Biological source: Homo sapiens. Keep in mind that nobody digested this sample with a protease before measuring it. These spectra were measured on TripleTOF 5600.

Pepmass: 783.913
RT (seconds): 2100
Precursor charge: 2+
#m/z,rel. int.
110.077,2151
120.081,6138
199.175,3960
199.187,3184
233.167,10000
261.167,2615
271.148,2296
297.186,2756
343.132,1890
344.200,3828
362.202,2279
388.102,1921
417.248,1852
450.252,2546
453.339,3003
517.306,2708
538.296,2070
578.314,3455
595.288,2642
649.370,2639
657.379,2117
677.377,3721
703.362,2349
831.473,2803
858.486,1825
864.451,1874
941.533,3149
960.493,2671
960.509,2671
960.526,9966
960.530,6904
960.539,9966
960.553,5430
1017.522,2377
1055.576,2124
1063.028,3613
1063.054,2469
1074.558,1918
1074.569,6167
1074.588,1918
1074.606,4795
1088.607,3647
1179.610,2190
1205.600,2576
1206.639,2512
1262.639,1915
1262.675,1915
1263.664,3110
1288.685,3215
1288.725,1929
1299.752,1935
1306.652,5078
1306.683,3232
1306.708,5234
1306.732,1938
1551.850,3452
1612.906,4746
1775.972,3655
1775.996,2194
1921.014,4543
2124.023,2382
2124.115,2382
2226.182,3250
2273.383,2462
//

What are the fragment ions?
{"immonium F": 120.081, "a2": 233.167, "b2": 261.167, "b3-H2O": 344.200, "b3": 362.202, "y4": 450.252, "y5": 578.314, "y6": 677.377, "y9": 960.526, "y10": 1074.569, "y11": 1205.600, "y12-H2O": 1288.685, "y12": 1306.652}

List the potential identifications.
FITMNPSVVQRAFG - confident, 99%

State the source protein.
CMP-N-acetylneuraminate-poly-alpha-2,8-sialyltransferase (ST8SIA4, Q92187), residues 187 to 200.

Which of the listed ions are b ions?
b2 and b3.